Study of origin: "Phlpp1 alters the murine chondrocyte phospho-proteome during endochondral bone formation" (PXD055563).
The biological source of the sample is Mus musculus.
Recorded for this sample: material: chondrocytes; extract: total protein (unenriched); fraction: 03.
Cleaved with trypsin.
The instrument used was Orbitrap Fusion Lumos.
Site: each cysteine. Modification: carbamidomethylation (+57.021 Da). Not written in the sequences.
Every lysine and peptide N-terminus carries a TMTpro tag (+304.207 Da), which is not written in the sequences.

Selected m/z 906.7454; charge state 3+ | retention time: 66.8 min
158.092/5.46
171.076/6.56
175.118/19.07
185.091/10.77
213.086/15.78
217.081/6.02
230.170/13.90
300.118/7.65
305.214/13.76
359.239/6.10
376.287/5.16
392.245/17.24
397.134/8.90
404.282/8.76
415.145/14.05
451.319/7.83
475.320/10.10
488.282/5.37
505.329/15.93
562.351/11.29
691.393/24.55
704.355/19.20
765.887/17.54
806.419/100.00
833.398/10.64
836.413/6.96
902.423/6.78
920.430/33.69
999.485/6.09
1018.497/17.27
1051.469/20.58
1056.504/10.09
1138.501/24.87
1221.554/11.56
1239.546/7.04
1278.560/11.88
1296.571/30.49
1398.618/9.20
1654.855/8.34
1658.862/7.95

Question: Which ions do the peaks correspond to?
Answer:
175.118: y1 +R
359.239: y3 +LA
488.282: y4 +E
704.355: y6 +SE
833.398: y7 +E
920.430: y8 +S
1051.469: y9 +M
1138.501: y10 +S
1239.546: y11 +T
1296.571: y12 +G
392.245: b1 +S
505.329: b2 +L
562.351: b3 +G
691.393: b4 +E
806.419: b5 +D
1018.497: b7 +PD
158.092: y1-17
902.423: y8-18
1278.560: y12-18
185.091: int DP-28
213.086: int DP
217.081: int DT
300.118: int PDS
415.145: int DPDS
305.214: tag ion

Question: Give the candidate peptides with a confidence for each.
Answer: SLGEDPDSDTTGTSMSESEELAR, 99%

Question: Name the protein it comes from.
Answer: Opioid growth factor receptor (Ogfr, Q99PG2), residues 601 to 623.